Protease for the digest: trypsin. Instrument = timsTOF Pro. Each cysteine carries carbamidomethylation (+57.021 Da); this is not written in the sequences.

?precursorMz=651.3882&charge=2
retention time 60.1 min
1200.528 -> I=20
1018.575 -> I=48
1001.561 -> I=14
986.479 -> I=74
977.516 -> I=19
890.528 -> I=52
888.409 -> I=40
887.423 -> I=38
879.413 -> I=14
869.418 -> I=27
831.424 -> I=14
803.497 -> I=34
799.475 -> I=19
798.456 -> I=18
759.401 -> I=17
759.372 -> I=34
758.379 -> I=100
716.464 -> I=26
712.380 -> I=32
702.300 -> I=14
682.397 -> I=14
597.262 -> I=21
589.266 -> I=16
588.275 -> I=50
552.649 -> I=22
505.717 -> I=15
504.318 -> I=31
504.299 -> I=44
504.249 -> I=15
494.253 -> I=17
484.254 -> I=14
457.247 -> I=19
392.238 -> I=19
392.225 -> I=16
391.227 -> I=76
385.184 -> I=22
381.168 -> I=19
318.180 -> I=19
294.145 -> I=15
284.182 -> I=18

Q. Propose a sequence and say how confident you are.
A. IGLQSSIVIPFK (confidence 0.99)

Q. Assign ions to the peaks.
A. 391.227 is y3 +PFK | 504.318 is y4 +I | 716.464 is y6 +IV | 803.497 is y7 +S | 890.528 is y8 +S | 1018.575 is y9 +Q | 798.456 is b8 | 1001.561 is y9-NH3